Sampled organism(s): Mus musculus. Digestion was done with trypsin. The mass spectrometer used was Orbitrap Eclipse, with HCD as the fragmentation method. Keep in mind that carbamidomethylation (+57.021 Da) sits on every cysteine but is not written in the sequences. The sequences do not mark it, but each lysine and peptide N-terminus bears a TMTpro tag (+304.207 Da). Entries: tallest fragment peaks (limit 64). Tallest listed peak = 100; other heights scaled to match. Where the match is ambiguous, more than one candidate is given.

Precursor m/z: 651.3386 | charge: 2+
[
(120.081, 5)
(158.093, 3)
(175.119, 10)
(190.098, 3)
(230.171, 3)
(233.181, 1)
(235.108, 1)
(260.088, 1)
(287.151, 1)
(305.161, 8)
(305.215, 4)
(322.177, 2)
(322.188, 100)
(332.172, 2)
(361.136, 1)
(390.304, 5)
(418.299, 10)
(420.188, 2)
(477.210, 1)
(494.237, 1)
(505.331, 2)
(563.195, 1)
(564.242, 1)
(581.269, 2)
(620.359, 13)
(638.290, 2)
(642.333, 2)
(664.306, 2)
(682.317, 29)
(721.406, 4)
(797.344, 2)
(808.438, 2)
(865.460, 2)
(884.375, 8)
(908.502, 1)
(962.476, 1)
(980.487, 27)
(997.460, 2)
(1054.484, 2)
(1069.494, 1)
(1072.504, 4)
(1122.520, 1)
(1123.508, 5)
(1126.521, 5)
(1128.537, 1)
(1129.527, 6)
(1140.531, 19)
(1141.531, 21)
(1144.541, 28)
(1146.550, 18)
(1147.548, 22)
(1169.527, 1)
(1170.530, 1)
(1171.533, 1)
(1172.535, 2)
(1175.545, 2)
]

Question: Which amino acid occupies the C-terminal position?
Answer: Arginine (R)

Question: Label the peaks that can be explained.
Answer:
175.12: y1+
322.19: y2+
494.24: y4+
581.27: y5+
682.32: y6+
797.34: y7+
884.38: y8+
418.30: b1+
505.33: b2+
620.36: b3+
721.41: b4+
808.44: b5+
865.46: b6+
980.49: b7+
158.09: y1-NH3+
305.16: y2-NH3+
420.19: y3-NH3+
477.21: y4-NH3+
564.24: y5-NH3+
664.31: y6-H2O+
962.48: b7-H2O+
390.30: a1+
642.33: precursor-H2O++
260.09: int. SGD
361.14: int. DTSG
120.08: immonium F
305.22: cleaved tag

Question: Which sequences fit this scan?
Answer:
1. ISDTSGDFR	near certain, 99%

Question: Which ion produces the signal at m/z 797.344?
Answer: m/z 797.344 is due to y7+, that is, the last 7 residues (DTSGDFR), charge 1+.

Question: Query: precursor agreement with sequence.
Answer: +3.3 ppm, based on a calculated m/z of 651.3365.

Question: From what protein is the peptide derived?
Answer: Annexin A2 (Anxa2, P07356), residues 160 to 168.

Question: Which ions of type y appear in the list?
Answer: y1, y2, y4, y5, y6, y7 and y8.